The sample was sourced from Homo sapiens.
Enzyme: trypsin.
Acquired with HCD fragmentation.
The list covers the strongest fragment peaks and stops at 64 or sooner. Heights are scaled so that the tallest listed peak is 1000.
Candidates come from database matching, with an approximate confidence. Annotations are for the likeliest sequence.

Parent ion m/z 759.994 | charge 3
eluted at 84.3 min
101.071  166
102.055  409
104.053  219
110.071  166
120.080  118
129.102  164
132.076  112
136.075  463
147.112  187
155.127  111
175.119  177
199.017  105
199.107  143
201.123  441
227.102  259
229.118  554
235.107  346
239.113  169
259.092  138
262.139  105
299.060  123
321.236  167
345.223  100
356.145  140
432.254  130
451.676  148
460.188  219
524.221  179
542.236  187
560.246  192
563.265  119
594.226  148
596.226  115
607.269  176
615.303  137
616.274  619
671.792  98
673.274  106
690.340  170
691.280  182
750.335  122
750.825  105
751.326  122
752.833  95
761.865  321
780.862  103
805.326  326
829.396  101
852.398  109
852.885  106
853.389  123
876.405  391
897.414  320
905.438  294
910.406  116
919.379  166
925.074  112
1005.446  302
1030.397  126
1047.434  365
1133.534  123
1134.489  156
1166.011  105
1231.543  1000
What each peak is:
ion	m/z
y(1) +R	175.119
y(3) +GL	345.223
y(4) +S	432.254
y(6) +EE	690.340
y(8) +GE	876.405
y(9) +E	1005.446
y(10) +E	1134.489
y(11) +P	1231.543
y(11)^2+	616.274
b(2) +HT	239.113
b(5) +YGT	560.246
b(6) +M	691.280
b(7) +N	805.326
b(8) +N	919.379
b(8)^2+	460.188
b(9) +Q	1047.434
b(9)^2+	524.221
y(11)-H2O^2+	607.269
y(12)-NH3^2+	671.792
b(5)-H2O	542.236
b(6)-H2O	673.274
b(8)-NH3^2+	451.676
b(9)-NH3	1030.397
PE-CO internal	199.107
PE internal	227.102
EE internal	259.092
PEE internal	356.145
immonium Q	101.071
immonium E	102.055
immonium M	104.053
immonium H	110.071
immonium Y	136.075
Rank 1: HTYGTMNNQPEEGEEESGLR
Certainty: almost certain, 99%
Explained intensity: 59% | Bond coverage: 13 of 19 | Protein match: Osmosensitive cation channel TMEM63C (TMEM63C, Q9P1W3) | Precursor neutral mass: 2276.960 Da | Stretches of unproven order: H1-T2, Y3-T5, G13-E14, G18-L19